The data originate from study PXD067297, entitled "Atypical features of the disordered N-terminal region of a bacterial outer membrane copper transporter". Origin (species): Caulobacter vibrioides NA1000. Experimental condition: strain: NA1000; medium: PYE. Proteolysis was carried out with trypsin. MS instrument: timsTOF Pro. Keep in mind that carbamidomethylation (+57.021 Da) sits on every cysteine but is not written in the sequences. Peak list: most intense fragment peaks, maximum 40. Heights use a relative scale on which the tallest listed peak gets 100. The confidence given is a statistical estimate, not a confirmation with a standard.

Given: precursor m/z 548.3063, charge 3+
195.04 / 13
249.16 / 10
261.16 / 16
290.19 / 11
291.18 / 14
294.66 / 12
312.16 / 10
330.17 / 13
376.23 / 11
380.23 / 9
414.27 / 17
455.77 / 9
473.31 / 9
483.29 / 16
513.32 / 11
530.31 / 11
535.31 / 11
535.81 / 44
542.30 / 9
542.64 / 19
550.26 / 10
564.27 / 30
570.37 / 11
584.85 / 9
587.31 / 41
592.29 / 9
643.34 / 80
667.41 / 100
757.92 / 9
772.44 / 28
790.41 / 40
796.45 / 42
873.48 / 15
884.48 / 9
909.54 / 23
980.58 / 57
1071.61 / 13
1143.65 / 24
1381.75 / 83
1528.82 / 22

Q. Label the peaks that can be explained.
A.
- 473.31: y4
- 570.37: y5
- 667.41: y6
- 796.45: y7
- 909.54: y8
- 980.58: y9
- 1143.65: y10
- 1381.75: b13-H2O
- 542.30: precursor-H2O+++
- 312.16: internal TDL-H2O
- 330.17: internal TDL

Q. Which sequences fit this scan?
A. AVTDLYAIEPPKTPK (0.99)

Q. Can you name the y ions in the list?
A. y4, y5, y6, y7, y8, y9 and y10.

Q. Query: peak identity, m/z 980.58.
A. m/z 980.58 is assigned as y9, that is, the last 9 residues (AIEPPKTPK), charge 1+.